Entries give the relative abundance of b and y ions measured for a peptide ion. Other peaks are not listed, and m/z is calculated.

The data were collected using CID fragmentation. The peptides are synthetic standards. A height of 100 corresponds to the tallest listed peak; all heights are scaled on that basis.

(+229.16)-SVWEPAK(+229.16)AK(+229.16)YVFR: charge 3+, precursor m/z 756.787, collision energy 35
317.202;10 (b1+)
322.187;2 (y2+)
416.271;12 (b2+)
421.256;2 (y3+)
506.811;2 (y6++)
584.319;5 (y4+)
602.350;12 (b3+)
628.874;6 (b7++)
664.392;4 (b8++)
685.440;7 (y7++)
720.958;2 (y8++)
731.393;42 (b4+)
769.485;100 (y9++)
828.445;2 (b5+)
834.006;13 (y10++)
843.021;7 (b9++)
899.482;4 (b6+)
924.553;10 (b10++)
927.046;40 (y11++)
941.577;4 (y5+)
974.087;10 (b11++)
976.580;26 (y12++)
1012.614;7 (y6+)
1047.621;28 (b12++)
1369.872;1 (y7+)
1537.962;3 (y9+)

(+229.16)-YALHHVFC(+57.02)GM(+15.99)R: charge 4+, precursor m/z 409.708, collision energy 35
175.119;3 (y1+)
270.107;11 (y4++)
308.139;3 (y7+++)
317.518;3 (b6+++)
322.154;5 (y2+)
343.641;12 (y5++)
353.825;5 (y8+++)
357.710;92 (b4++)
366.541;25 (b7+++)
379.176;48 (y3+)
419.885;6 (b8+++)
426.240;65 (b5++)
461.705;17 (y7++)
464.271;14 (b2+)
475.774;100 (b6++)
487.904;2 (b10+++)
530.234;22 (y8++)
539.206;54 (y4+)
549.308;46 (b7++)
577.355;5 (b3+)
586.776;5 (y9++)
629.324;2 (b8++)
686.275;2 (y5+)
714.414;6 (b4+)

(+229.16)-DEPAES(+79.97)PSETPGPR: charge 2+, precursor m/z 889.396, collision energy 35
345.197;2 (b1+)
426.246;2 (y4+)
474.240;3 (b2+)
527.294;3 (y5+)
771.372;2 (b5+)
840.421;100 (y8+)
1251.498;1 (b9+)
1304.552;1 (y12+)

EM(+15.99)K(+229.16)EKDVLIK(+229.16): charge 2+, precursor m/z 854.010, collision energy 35
376.276;30 (y1+)
489.360;12 (y2+)
701.512;100 (y4+)
789.489;1 (y9++)
816.539;2 (y5+)
1006.508;74 (b6+)
1105.576;1 (b7+)
1218.660;10 (b8+)
1331.744;10 (b9+)

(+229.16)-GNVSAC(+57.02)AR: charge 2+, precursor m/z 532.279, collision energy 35
175.119;33 (y1+)
239.116;1 (y4++)
246.156;8 (y2+)
287.192;15 (b1+)
332.166;2 (y6++)
389.187;28 (y7++)
401.235;38 (b2+)
406.187;10 (y3+)
477.224;37 (y4+)
500.303;100 (b3+)
564.256;43 (y5+)
587.335;68 (b4+)
658.372;91 (b5+)
663.324;32 (y6+)
777.367;23 (y7+)
818.403;86 (b6+)
889.440;61 (b7+)

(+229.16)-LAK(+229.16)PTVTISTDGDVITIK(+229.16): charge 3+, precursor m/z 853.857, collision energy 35
343.254;4 (b1+)
376.276;30 (y1+)
386.278;7 (b3++)
414.291;3 (b2+)
485.328;6 (b5++)
487.808;1 (y7++)
489.360;14 (y2+)
534.863;19 (b6++)
545.321;1 (y8++)
585.387;27 (b7++)
590.407;46 (y3+)
639.361;2 (y10++)
641.929;32 (b8++)
685.445;26 (b9++)
695.903;3 (y11++)
703.492;51 (y4+)
735.968;10 (b10++)
746.427;2 (y12++)
771.549;9 (b3+)
793.482;81 (b11++)
802.560;26 (y5+)
821.993;88 (b12++)
879.506;100 (b13++)
895.011;2 (y15++)
917.587;8 (y6+)
929.040;97 (b14++)
969.650;1 (b5+)
974.608;27 (y7+)
985.582;35 (b15++)
1036.106;17 (b16++)
1068.718;3 (b6+)
1073.640;2 (y16++)
1089.635;10 (y8+)
1092.648;9 (b17++)
1109.159;7 (y17++)
1169.766;3 (b7+)
1190.683;7 (y9+)
1277.715;16 (y10+)
1282.850;4 (b8+)
1369.882;1 (b9+)
1390.799;4 (y11+)
1491.847;4 (y12+)
1789.016;2 (y15+)

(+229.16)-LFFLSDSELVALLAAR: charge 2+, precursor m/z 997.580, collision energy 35
343.254;48 (b1+)
413.779;17 (y8++)
430.277;10 (y4+)
478.300;2 (y9++)
490.323;48 (b2+)
543.361;7 (y5+)
579.330;2 (y11++)
614.398;17 (y6+)
622.846;2 (y12++)
637.391;64 (b3+)
713.467;12 (y7+)
750.475;38 (b4+)
752.922;5 (y14++)
826.551;24 (y8+)
837.507;17 (b5+)
952.534;86 (b6+)
955.594;24 (y9+)
1039.566;5 (b7+)
1042.625;100 (y10+)
1157.652;24 (y11+)
1168.609;38 (b8+)
1244.684;69 (y12+)
1281.693;19 (b9+)
1357.769;55 (y13+)
1380.761;17 (b10+)
1451.798;14 (b11+)
1504.837;45 (y14+)
1564.882;10 (b12+)
1651.905;43 (y15+)
1677.966;2 (b13+)
1749.004;2 (b14+)

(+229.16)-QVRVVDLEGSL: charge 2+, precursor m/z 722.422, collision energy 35
358.229;5 (b1+)
405.198;1 (y4+)
406.271;5 (b5++)
457.297;3 (b2+)
463.785;100 (b6++)
518.282;2 (y5+)
520.327;7 (b7++)
584.848;64 (b8++)
613.398;29 (b3+)
656.875;51 (b10++)
712.467;1 (b4+)
811.535;6 (b5+)
926.562;14 (b6+)
987.547;3 (y9+)
1039.646;6 (b7+)
1086.615;5 (y10+)
1168.689;7 (b8+)
1225.710;4 (b9+)

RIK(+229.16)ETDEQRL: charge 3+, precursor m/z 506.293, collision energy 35
314.229;3 (b3++)
378.750;16 (b4++)
416.262;30 (y3+)
429.274;8 (b5++)
486.787;100 (b6++)
545.304;22 (y4+)
551.309;70 (b7++)
615.338;14 (b8++)
624.343;8 (y8++)
680.885;24 (y9++)
761.379;8 (y6+)

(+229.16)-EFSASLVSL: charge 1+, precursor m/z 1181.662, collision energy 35
359.213;2 (b1+)
506.281;5 (b2+)
593.313;10 (b3+)
664.350;17 (b4+)
676.388;2 (y7+)
751.382;30 (b5+)
823.456;2 (y8+)
864.466;54 (b6+)
963.535;100 (b7+)
1050.567;28 (b8+)

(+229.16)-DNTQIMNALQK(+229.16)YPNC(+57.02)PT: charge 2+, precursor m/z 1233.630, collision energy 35
377.149;2 (y3+)
459.240;2 (b2+)
560.288;4 (b3+)
588.245;16 (y5+)
688.346;20 (b4+)
751.308;15 (y6+)
801.430;24 (b5+)
833.418;2 (y12++)
858.479;38 (b11++)
932.471;19 (b6+)
940.011;100 (b12++)
988.537;7 (b13++)
1045.559;45 (b14++)
1046.514;21 (b7+)
1108.566;26 (y7+)
1117.551;50 (b8+)
1125.574;68 (b15++)
1174.101;6 (b16++)
1349.708;12 (y9+)
1358.694;25 (b10+)
1420.746;12 (y10+)
1534.789;17 (y11+)
1665.829;13 (y12+)
1715.951;23 (b11+)
1778.913;5 (y13+)
1879.015;39 (b12+)
1906.972;3 (y14+)